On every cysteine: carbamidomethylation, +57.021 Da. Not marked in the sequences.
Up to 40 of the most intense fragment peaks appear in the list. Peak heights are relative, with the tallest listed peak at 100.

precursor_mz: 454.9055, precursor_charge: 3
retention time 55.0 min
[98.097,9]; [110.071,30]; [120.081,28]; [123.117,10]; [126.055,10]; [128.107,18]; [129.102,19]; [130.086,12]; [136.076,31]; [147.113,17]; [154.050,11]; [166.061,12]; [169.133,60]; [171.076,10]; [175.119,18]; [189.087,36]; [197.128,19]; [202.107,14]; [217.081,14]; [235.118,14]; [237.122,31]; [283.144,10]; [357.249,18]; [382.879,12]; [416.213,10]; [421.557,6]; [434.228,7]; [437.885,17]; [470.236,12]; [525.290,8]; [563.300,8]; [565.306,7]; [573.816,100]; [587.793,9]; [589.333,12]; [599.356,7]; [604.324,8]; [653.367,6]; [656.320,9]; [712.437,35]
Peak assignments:
ion	m/z
immonium F	120.081
y1	175.119
a2	189.087
b2	217.081
y9^3+	382.879
y8^2+	525.290
y9-17^2+	565.306
y9^2+	573.816
Candidate sequences:
  SEPERDLTFLR	90%
Modifications: none
Calculated mass: 1361.6939 Da
Mass error: +0.5 ppm
Matched intensity: 31%
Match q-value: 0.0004
Source protein: Cytosolic phospholipase A2 gamma (Pla2g4c, Q64GA5)
Residues: 227-237
Organism: Mus musculus

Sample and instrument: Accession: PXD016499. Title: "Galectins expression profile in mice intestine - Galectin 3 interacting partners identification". Material from Mus musculus was analysed. Sample conditions: strain: C57BL/6; material: jejunum enterocytes. Enzyme used for proteolysis: trypsin. The data were collected using HCD fragmentation.